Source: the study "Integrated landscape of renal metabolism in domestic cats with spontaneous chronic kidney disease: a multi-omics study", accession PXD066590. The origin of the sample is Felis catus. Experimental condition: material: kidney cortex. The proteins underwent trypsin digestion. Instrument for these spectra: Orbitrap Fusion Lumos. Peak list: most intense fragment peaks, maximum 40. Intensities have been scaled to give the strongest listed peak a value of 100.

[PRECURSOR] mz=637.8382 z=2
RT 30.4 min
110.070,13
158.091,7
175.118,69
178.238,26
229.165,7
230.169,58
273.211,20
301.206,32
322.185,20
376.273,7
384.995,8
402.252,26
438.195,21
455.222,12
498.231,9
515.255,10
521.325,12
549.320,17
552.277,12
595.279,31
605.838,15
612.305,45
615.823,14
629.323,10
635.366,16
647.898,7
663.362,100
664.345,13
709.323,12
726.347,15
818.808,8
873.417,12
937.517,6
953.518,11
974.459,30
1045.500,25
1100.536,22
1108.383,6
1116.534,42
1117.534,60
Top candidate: [TMT6plex]-ATFNPPQDR - secure
Monoisotopic mass: 1273.6618 Da; Precursor error: +0.0 ppm; Cleavages seen: 6 of 8; Observed mass: 1273.662 Da
What each peak is: 663.362 b4; 175.118 y1; 230.169 tag ion; 612.305 y5; 301.206 b1; 595.279 y5-NH3; 974.459 y8; 402.252 b2; 438.195 internal PPQD; 273.211 a1; 549.320 b3; 635.366 a4; 726.347 y6; 709.323 y6-NH3; 873.417 y7; 521.325 a3; 629.323 precursor-NH3++; 515.255 y4; 498.231 y4-NH3; 158.091 y1-NH3